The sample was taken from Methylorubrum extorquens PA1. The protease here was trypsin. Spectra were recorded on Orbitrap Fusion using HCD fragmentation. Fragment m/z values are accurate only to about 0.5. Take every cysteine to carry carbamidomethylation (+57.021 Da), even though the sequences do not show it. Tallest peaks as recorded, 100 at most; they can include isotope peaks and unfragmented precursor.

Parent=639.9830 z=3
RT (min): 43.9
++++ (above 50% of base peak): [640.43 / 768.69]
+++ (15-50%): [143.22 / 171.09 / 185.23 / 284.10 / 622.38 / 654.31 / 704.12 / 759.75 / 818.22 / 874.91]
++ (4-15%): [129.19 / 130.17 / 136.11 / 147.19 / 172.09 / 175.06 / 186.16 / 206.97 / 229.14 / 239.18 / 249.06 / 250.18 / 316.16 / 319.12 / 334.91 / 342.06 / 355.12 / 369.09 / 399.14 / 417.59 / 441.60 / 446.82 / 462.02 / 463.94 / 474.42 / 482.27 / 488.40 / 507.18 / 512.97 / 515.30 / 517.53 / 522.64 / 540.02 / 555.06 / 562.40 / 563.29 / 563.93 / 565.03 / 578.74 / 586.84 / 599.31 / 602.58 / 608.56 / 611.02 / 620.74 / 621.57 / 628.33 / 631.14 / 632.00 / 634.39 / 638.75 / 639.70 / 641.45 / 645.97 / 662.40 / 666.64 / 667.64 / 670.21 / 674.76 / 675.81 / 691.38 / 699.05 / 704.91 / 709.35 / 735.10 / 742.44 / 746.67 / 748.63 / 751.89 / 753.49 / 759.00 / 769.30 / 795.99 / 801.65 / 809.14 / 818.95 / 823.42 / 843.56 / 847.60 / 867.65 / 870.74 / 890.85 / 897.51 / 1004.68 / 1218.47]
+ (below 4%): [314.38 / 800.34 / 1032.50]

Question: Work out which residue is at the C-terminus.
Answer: Lysine, i.e. K.

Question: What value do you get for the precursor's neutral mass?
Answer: Result 1916.927 Da; calc: (m/z − 1.00728) × 3.

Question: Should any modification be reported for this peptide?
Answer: No, nothing to report.

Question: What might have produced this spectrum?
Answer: GLLVEGEWHDKGYDTAK (99%)

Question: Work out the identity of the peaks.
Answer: y13^2 768.69, y14^2 818.22, y12^2 704.12, a2 143.22, b3 284.10, y15^2 874.91, y6 654.31, b2 171.09, y10^2 611.02, y3 319.12, Imm-Y 136.11, y8 897.51, y1 147.19, b14^2 800.34